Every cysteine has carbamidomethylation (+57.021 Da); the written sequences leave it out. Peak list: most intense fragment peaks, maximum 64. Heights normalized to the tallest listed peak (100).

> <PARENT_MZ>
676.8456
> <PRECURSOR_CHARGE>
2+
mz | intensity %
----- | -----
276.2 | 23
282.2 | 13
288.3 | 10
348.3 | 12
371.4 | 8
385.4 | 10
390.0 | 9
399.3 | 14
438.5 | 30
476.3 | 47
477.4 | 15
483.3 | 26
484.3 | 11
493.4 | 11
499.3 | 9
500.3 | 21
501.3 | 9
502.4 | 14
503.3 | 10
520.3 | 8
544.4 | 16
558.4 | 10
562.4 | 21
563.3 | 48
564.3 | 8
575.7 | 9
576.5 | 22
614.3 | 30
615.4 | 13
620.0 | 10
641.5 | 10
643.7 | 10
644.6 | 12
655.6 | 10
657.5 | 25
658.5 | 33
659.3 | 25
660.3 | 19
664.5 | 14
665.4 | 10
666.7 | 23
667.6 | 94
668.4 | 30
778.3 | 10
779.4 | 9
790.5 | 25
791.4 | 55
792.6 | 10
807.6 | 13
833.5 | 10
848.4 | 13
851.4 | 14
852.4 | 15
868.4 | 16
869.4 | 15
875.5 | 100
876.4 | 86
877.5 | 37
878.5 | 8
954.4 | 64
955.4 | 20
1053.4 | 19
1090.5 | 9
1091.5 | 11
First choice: VTVVYIDSPM(ox)GR (near certain, 99%)
PTMs: oxidation on M10
Calculated monoisotopic mass: 1351.6806 Da
Mass error: -2.9 ppm
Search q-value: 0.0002
Order taken from the database: V1-V3, I6-D7, P9-R12
Peak identities: b3-18 = 282.2 | b4 = 399.3 | y4 = 476.3 | y4+i = 477.4 | b5-18 = 544.4 | b5 = 562.4 | y5 = 563.3 | y5+i = 564.3 | b6-18 = 657.5 | precursor-18^2 = 667.6 | b7 = 790.5 | y7 = 791.4 | y7+i = 792.6 | y8 = 954.4 | y8+i = 955.4 | y9 = 1053.4

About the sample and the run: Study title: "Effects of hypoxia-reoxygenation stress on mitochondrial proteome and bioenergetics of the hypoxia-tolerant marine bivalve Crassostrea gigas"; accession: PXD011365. Source species: Magallana gigas. The peptides result from digestion with trypsin. Fragments were measured at unit resolution, so match them within 0.5 m/z.